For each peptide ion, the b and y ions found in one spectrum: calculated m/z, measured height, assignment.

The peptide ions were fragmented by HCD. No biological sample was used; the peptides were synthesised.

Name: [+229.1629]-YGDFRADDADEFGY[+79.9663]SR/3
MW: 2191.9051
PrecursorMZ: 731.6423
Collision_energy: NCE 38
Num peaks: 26
175.119 24 y1
262.151 4 y2
393.234 7 b1
434.729 9 b5^2
450.255 5 b2
505.181 2 y3
527.761 25 b7^2
562.202 12 y4
565.282 100 b3
585.275 39 b8^2
620.793 3 b9^2
678.307 32 b10^2
709.271 18 y5
712.350 6 b4
742.828 13 b11^2
814.823 45 y13^2
816.362 5 b12^2
838.313 16 y6
844.873 12 b13^2
953.340 8 y7
966.388 2 b14^2
1009.904 4 b15^2
1024.377 22 y8
1139.404 10 y9
1254.431 2 y10
1325.468 4 y11

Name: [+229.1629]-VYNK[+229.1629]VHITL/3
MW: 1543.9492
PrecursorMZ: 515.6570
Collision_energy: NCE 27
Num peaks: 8
132.102 1 y1
233.150 23 y2
346.234 6 y3
482.305 17 b4^2
483.293 7 y4
531.839 99 b5^2
600.369 100 b6^2
656.911 20 b7^2

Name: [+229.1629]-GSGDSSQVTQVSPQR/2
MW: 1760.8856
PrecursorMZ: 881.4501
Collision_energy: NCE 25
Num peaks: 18
175.119 10 y1
374.224 7 b2
400.230 13 y3
487.262 25 y4
546.272 100 b4
586.331 5 y5
633.304 6 b5
714.389 8 y6
815.437 16 y7
848.395 12 b7
914.505 6 y8
947.463 17 b8
1048.511 7 b9
1176.569 6 b10
1216.628 85 y11
1275.638 32 b11
1362.670 25 b12
1475.708 8 y14

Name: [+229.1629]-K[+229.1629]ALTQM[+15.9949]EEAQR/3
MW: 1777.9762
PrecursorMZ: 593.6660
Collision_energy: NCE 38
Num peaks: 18
175.119 100 y1
294.218 29 b1^2
303.178 10 y2
329.736 68 b2^2
374.215 54 y3
386.278 76 b3^2
436.802 63 b4^2
500.831 76 b5^2
503.257 43 y4
561.266 40 y9^2
574.349 21 b6^2
587.428 13 b1
632.300 28 y5
638.870 7 b7^2
658.465 12 b2
703.392 10 b8^2
738.910 15 b9^2
872.597 7 b4

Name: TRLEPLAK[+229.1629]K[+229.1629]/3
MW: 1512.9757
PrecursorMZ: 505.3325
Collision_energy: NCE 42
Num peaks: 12
258.156 19 b2
367.270 4 y2^2
371.240 7 b3
376.276 59 y1
402.789 16 y3^2
459.331 11 y4^2
500.283 36 b4
507.857 100 y5^2
569.861 6 b8^2
572.379 18 y6^2
628.921 23 y7^2
781.457 4 b7

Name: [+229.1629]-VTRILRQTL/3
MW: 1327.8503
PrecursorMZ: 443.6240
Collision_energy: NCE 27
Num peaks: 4
132.102 50 y1
293.697 100 b3^2
372.242 50 y6^2
484.832 100 b6^2

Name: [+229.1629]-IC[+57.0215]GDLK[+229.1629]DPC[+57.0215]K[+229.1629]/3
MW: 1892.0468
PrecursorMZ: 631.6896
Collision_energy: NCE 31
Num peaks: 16
343.254 8 b1
376.276 6 y1
503.285 2 b2
536.306 2 y2
553.326 2 y5^2
573.341 6 b6^2
609.868 27 y6^2
630.855 100 b7^2
633.359 68 y3
675.333 19 b4
695.892 2 y8^2
748.386 3 y4
759.396 2 b9^2
775.907 11 y9^2
788.417 1 b5
1260.702 2 b7

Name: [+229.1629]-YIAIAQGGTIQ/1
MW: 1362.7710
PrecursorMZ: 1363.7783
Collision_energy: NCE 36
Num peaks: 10
147.076 2 y1
393.234 55 b1
506.318 58 b2
577.355 100 b3
690.439 44 b4
761.476 27 b5
889.534 9 b6
946.556 3 b7
1003.577 6 b8
1104.625 4 b9